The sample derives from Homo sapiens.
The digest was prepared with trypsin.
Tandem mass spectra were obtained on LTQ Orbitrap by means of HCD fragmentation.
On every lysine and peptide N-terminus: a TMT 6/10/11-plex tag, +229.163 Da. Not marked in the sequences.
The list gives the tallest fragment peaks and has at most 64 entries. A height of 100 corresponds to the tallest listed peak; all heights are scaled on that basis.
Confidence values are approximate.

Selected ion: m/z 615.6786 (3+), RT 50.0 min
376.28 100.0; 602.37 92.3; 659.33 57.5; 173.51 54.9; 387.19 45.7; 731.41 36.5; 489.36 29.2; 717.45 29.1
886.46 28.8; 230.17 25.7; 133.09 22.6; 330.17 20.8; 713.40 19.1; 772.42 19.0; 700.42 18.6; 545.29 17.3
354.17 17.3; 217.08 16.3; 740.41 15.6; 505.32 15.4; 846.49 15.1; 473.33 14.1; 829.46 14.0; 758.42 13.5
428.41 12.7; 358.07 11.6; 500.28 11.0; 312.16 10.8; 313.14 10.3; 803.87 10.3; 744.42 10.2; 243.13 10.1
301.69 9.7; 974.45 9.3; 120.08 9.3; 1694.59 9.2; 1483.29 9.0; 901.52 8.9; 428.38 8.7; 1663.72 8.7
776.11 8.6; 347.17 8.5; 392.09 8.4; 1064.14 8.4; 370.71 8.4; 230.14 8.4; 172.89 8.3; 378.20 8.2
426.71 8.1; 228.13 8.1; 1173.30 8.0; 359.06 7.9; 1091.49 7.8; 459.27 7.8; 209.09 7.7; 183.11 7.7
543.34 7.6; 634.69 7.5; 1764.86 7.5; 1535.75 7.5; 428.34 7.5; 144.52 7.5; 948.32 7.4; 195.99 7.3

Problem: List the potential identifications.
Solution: SNNNLNLENNIK - 99%

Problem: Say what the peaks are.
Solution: 230.17 [cleaved tag]; 376.28 [y1+]; 489.36 [y2+]; 545.29 [b3+]; 659.33 [b4+]; 700.42 [y4-NH3+]; 717.45 [y4+]; 744.42 [a5+]; 772.42 [b5+]; 829.46 [y5-NH3+]; 846.49 [y5+]; 886.46 [b6+]

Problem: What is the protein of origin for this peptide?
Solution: Transcription termination factor 1, mitochondrial (MTERF1, Q99551), residues 170 to 181.